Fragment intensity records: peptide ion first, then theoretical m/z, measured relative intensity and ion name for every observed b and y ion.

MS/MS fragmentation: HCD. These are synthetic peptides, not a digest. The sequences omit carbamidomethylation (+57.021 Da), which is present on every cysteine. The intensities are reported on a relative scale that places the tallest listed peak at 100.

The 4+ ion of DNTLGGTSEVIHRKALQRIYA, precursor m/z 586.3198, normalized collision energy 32
230.077;30.0 "b2"
253.118;2.0 "y2"
331.125;18.0 "b3"
419.251;1.0 "y10 3+"
456.946;3.0 "y11 3+"
489.968;7.0 "y12 3+"
532.983;1.0 "y13 3+"
559.843;9.0 "y9 2+"
561.993;10.0 "y14 3+"
595.676;9.0 "y15 3+"
614.683;15.0 "y16 3+"
628.373;33.0 "y10 2+"
633.690;100.0 "y17 3+"
650.362;2.0 "y5"
671.385;26.0 "y18 3+"
684.915;30.0 "y11 2+"
705.067;6.0 "y19 3+"
734.449;24.0 "y12 2+"
763.446;4.0 "y6"
798.970;18.0 "y13 2+"
834.483;6.0 "y7"
842.486;24.0 "y14 2+"
893.010;6.0 "y15 2+"
921.521;10.0 "y16 2+"
950.032;40.0 "y17 2+"
962.578;2.0 "y8"

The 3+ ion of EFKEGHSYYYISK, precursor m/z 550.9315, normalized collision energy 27
147.113;40.0 "y1"
234.145;80.0 "y2"
347.229;20.0 "y3"
364.672;20.0 "b6 2+"
510.292;30.0 "y4"
530.759;10.0 "y8 2+"
559.269;40.0 "y9 2+"
623.791;40.0 "y10 2+"
652.783;10.0 "b10 2+"
673.356;70.0 "y5"
687.838;100.0 "y11 2+"
761.372;20.0 "y12 2+"
836.419;50.0 "y6"
923.451;80.0 "y7"

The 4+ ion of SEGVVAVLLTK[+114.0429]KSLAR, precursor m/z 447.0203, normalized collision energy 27
175.119;3.0 "y1"
217.082;14.0 "b2"
246.156;2.0 "y2"
274.103;6.0 "b3"
359.240;3.0 "y3"
373.172;11.0 "b4"
381.912;5.0 "y9 3+"
408.756;10.0 "y6 2+"
414.935;4.0 "y10 3+"
446.272;15.0 "y4"
447.270;59.0 "b12 3+"
459.280;63.0 "y7 2+"
471.636;3.0 "y12 3+"
472.240;10.0 "b5"
515.822;97.0 "y8 2+"
543.277;26.0 "b6"
572.364;100.0 "y9 2+"
574.367;11.0 "y5"
621.898;33.0 "y10 2+"
642.346;13.0 "b7"
657.417;32.0 "y11 2+"
706.951;22.0 "y12 2+"
755.430;3.0 "b8"
770.459;2.0 "b14 2+"
816.505;4.0 "y6"
917.553;8.0 "y7"
1030.637;3.0 "y8"

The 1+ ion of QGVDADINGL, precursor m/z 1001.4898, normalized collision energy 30
186.087;26.4 "b2"
285.156;64.2 "b3"
303.166;22.6 "y3"
400.183;34.0 "b4"
416.250;7.6 "y4"
471.220;37.7 "b5"
586.247;100.0 "b6"
699.331;32.1 "b7"
813.374;9.4 "b8"
870.395;7.6 "b9"

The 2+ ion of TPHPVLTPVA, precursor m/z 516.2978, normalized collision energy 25
189.123;2.0 "y2"
199.108;2.0 "b2"
286.176;57.0 "y3"
323.190;4.0 "b6 2+"
336.167;3.0 "b3"
373.713;9.0 "b7 2+"
387.224;10.0 "y4"
422.240;56.0 "b8 2+"
471.774;20.0 "b9 2+"
532.288;3.0 "b5"
645.372;12.0 "b6"
746.420;100.0 "b7"
942.541;12.0 "b9"

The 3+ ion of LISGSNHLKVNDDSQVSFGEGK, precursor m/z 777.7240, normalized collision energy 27
147.113;5.4 "y1"
204.134;8.1 "y2"
227.175;16.2 "b2"
390.198;5.4 "y4"
537.267;5.4 "y5"
624.299;18.9 "y6"
639.844;2.7 "b12 2+"
723.367;13.5 "y7"
755.363;5.4 "y14 2+"
811.905;5.4 "y15 2+"
880.434;8.1 "y16 2+"
938.458;10.8 "y9"
950.542;5.4 "b9"
1009.482;10.8 "y19 2+"
1052.998;100.0 "y20 2+"
1053.485;89.2 "y10"
1109.540;5.4 "y21 2+"
1168.512;8.1 "y11"
1381.623;5.4 "y13"
1509.718;5.4 "y14"

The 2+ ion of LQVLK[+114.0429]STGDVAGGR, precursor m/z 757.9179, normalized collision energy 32
175.119;5.0 "y1"
232.140;3.0 "y2"
242.150;74.0 "b2"
289.162;10.0 "y3"
341.218;44.0 "b3"
360.199;12.0 "y4"
454.302;4.0 "b4"
459.267;22.0 "y5"
531.270;10.0 "y10 2+"
574.294;4.0 "y6"
587.812;10.0 "y11 2+"
631.316;18.0 "y7"
637.347;8.0 "y12 2+"
696.440;5.0 "b5"
701.376;7.0 "y13 2+"
732.363;26.0 "y8"
819.396;100.0 "y9"
1061.533;62.0 "y10"
1174.617;46.0 "y11"
1273.686;38.0 "y12"

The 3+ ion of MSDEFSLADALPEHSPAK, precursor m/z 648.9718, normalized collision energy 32
147.113;5.0 "y1"
218.150;2.0 "y2"
219.080;18.0 "b2"
315.203;15.0 "y3"
334.107;12.0 "b3"
383.198;24.0 "y7 2+"
402.235;16.0 "y4"
439.740;3.0 "y8 2+"
463.149;7.0 "b4"
475.259;3.0 "y9 2+"
532.772;3.0 "y10 2+"
539.294;13.0 "y5"
568.291;7.0 "y11 2+"
610.218;2.0 "b5"
624.833;6.0 "y12 2+"
668.336;14.0 "y6"
697.250;3.0 "b6"
741.883;9.0 "y14 2+"
765.389;100.0 "y7"
806.404;3.0 "y15 2+"
810.334;2.0 "b7"
863.918;4.0 "y16 2+"
878.473;13.0 "y8"
907.434;7.0 "y17 2+"
949.510;13.0 "y9"
996.398;3.0 "b9"
1064.537;18.0 "y10"
1067.435;1.0 "b10"
1135.574;22.0 "y11"
1248.658;5.0 "y12"
1335.690;6.0 "y13"

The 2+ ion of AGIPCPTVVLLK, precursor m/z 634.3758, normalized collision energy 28
147.113;1.0 "y1"
242.150;4.0 "b3"
465.278;2.0 "y8 2+"
513.804;100.0 "y9 2+"
570.346;3.0 "y10 2+"
769.518;22.0 "y7"
929.549;3.0 "y8"
1026.602;27.0 "y9"